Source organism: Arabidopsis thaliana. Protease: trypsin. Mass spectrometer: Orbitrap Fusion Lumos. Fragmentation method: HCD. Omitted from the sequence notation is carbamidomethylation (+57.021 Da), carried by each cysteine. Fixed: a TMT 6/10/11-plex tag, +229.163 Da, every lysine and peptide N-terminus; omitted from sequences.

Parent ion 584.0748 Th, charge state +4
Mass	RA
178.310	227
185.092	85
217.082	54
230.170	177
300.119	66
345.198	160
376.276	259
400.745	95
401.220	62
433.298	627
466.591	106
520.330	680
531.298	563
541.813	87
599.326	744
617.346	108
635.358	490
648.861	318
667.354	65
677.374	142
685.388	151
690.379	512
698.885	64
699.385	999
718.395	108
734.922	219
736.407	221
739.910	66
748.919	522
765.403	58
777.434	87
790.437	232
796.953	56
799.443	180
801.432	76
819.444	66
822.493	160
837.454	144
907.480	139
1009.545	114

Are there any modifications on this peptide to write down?
No.

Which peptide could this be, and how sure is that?
VSDIRPGQDVTVTTDSGK, probability 99%

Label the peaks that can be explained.
  217.082 int(TD)
  230.170 intact tag
  376.276 y1
  400.745 b5(2+)
  433.298 y2
  520.330 y3
  531.298 b3
  541.813 b8(2+)
  599.326 b9(2+)
  617.346 y4-18
  635.358 y4
  648.861 b10(2+)
  690.379 b11-18(2+)
  699.385 b11(2+)
  718.395 y5-18
  736.407 y5
  739.910 b12-18(2+)
  748.919 b12(2+)
  790.437 b13-18(2+)
  799.443 b13(2+)
  819.444 y6-18
  837.454 y6
  907.480 b15(2+)

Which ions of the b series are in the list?
b3, b5, b8, b9, b10, b11, b12, b13 and b15.

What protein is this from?
Aconitate hydratase 2, mitochondrial (ACO2, Q94A28), residues 945 to 962 (shared; other genes: 2).

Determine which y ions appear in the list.
y1, y2, y3, y4, y5 and y6.